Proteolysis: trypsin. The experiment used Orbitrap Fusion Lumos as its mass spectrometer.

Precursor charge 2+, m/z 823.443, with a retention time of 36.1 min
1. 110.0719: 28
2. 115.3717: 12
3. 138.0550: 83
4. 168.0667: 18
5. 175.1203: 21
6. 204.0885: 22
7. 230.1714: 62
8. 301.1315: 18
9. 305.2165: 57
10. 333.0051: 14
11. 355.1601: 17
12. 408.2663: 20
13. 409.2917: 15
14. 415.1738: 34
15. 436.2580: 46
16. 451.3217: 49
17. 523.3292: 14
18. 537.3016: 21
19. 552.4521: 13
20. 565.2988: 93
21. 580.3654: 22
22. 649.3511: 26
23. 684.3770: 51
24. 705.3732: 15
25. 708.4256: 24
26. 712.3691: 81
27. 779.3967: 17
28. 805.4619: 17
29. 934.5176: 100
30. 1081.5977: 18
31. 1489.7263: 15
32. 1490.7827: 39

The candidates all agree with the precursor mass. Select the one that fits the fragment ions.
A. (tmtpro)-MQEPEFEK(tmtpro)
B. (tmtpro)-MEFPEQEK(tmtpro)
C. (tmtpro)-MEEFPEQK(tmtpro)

B: (tmtpro)-MEFPEQEK(tmtpro). Ion types: b and y; matched: 3 for A, 8 for B and 6 for C.

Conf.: 99%
Annotation:
305.2165,intact tag
355.1601,internal PEQ
408.2663,a(1)
436.2580,b(1)
451.3217,y(1)
537.3016,a(2)
565.2988,b(2)
580.3654,y(2)
684.3770,a(3)
708.4256,y(3)
712.3691,b(3)
934.5176,y(5)
1081.5977,y(6)